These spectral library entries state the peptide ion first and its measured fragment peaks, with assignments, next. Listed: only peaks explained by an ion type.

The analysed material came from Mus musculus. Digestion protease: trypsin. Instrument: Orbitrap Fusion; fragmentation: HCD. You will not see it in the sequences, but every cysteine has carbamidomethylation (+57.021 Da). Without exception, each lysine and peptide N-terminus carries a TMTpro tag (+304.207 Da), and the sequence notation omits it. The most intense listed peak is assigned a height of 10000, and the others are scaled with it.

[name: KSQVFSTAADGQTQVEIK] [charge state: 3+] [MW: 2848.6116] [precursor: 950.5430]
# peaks
120.081 / 872 = immonium F
305.216 / 1499 = tag ion
451.322 / 10000 = y1
476.810 / 3890 = b3(2+)
526.342 / 1890 = b4(2+)
564.407 / 3776 = y2
599.878 / 5440 = b5(2+)
634.390 / 1215 = b6-H2O(2+)
643.396 / 3131 = b6(2+)
675.441 / 1531 = y3-H2O
684.915 / 1499 = b7-H2O(2+)
693.450 / 7724 = y3
693.917 / 4983 = b7(2+)
720.430 / 1995 = b8-H2O(2+)
729.438 / 5709 = b8(2+)
737.517 / 1134 = b1
764.956 / 3170 = b9(2+)
792.518 / 7087 = y4
822.470 / 8278 = b10(2+)
850.979 / 1920 = b11(2+)
915.010 / 3743 = b12(2+)
920.578 / 2518 = y5
956.524 / 2380 = b13-H2O(2+)
965.530 / 1247 = b13(2+)
1021.623 / 3571 = y6
1029.558 / 2319 = b14(2+)
1051.675 / 988 = b4
1206.700 / 1661 = y8
1321.740 / 2115 = y9
Match confidence: 99%

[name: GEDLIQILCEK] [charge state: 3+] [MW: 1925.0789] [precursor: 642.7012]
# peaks
101.071 / 953 = immonium Q
214.155 / 605 = internal IQ-CO
242.150 / 895 = internal IQ
274.123 / 288 = internal LC
290.081 / 218 = internal CE
305.215 / 649 = tag ion
355.235 / 162 = internal LIQ
361.694 / 245 = y3-H2O(2+)
370.701 / 652 = y3(2+)
451.321 / 3848 = y1
491.280 / 163 = b2
562.354 / 443 = y2-H2O
580.364 / 2448 = y2
606.307 / 4612 = b3
691.396 / 506 = a4
719.391 / 10000 = b4
740.395 / 4302 = y3
804.480 / 406 = a5
832.475 / 5049 = b5
853.478 / 2263 = y4
932.538 / 421 = a6
960.534 / 4360 = b6
966.566 / 766 = y5
1073.620 / 394 = b7
Match confidence: 99%

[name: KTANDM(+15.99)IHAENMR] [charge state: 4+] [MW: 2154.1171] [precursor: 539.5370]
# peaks
110.072 / 6353 = immonium H
112.087 / 741 = immonium R-NH3
175.120 / 2849 = y1
251.152 / 1523 = internal IH
305.215 / 1523 = tag ion
322.188 / 3088 = internal IHA
369.262 / 1526 = b1(2+)
379.176 / 6064 = y6(2+)
419.787 / 1301 = b2(2+)
512.329 / 1471 = b4(2+)
523.539 / 4680 = precursor-CH4SO(4+)
523.786 / 1078 = precursor-CH4SO(4+) M+1
549.248 / 2010 = y4
569.842 / 9351 = b5(2+)
620.284 / 10000 = y5
643.358 / 3777 = b6(2+)
757.344 / 6206 = y6
870.430 / 1464 = y7
Match confidence: 99%

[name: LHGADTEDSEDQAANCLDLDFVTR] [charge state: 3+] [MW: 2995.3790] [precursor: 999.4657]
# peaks
110.071 / 1387 = immonium H
175.119 / 3230 = y1
244.093 / 1414 = internal DQ
276.168 / 3611 = y2
278.183 / 2215 = b2(2+)
306.694 / 3233 = b3(2+)
342.211 / 1721 = b4(2+)
375.237 / 1632 = y3
399.727 / 8287 = b5(2+)
418.301 / 6367 = b1
441.245 / 2960 = b6-H2O(2+)
505.766 / 1895 = b7-H2O(2+)
514.772 / 1868 = b7(2+)
522.305 / 8625 = y4
527.361 / 1708 = a2
555.360 / 4745 = b2
572.285 / 6382 = b8(2+)
606.797 / 5012 = b9-H2O(2+)
612.382 / 2712 = b3
615.799 / 2521 = b9(2+)
637.331 / 2235 = y5
671.318 / 3063 = b10-H2O(2+)
680.326 / 2313 = b10(2+)
683.417 / 2000 = b4
728.831 / 2771 = b11-H2O(2+)
737.838 / 10000 = b11(2+)
798.444 / 3387 = b5
801.866 / 6333 = b12(2+)
837.382 / 1543 = b13(2+)
865.445 / 5557 = y7
978.527 / 4244 = y8
1028.532 / 2032 = b7
1138.561 / 3871 = y9
1143.564 / 2629 = b8
1252.601 / 7707 = y10
1323.641 / 6436 = y11
1394.680 / 3584 = y12
Match confidence: 99%

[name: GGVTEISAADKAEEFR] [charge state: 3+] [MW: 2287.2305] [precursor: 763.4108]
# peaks
120.081 / 2728 = immonium F
175.119 / 8574 = y1
305.215 / 4449 = tag ion
322.188 / 9378 = y2
419.259 / 2612 = b2
451.231 / 3258 = y3
490.332 / 2009 = a3
518.328 / 3215 = b3
542.311 / 6073 = y6(2+)
619.376 / 3970 = b4
651.312 / 1808 = y5
714.375 / 2093 = y10(2+)
748.417 / 10000 = b5
833.507 / 2620 = a6
861.505 / 2641 = b6
885.964 / 3018 = y13(2+)
926.484 / 1982 = y14-H2O(2+)
984.034 / 2894 = b14(2+)
1083.615 / 5587 = y6
1198.642 / 2310 = y7
1205.632 / 4345 = b10
1269.676 / 3023 = y8
1340.714 / 1813 = y9
1427.743 / 6316 = y10
1540.830 / 1826 = y11
1669.874 / 1794 = y12
Match confidence: 90%

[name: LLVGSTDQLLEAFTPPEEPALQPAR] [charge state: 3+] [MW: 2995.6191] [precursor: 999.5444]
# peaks
120.081 / 773 = immonium F
199.108 / 536 = internal TP
227.103 / 648 = internal PE
243.134 / 1392 = internal LE
244.094 / 648 = internal DQ
249.123 / 663 = internal FT
343.210 / 1570 = y3
418.299 / 1224 = b1
453.200 / 623 = internal PPEE
531.384 / 2362 = b2
602.822 / 3047 = y11(2+)
630.453 / 4265 = b3
687.474 / 1918 = b4
752.444 / 3142 = y7
774.507 / 1431 = b5
875.553 / 720 = b6
990.580 / 1813 = b7
1107.583 / 1731 = y10
1118.640 / 2812 = b8
1187.609 / 833 = y11-NH3
1204.635 / 10000 = y11
1231.722 / 2573 = b9
1305.682 / 1827 = y12
1452.747 / 951 = y13
Match confidence: 99%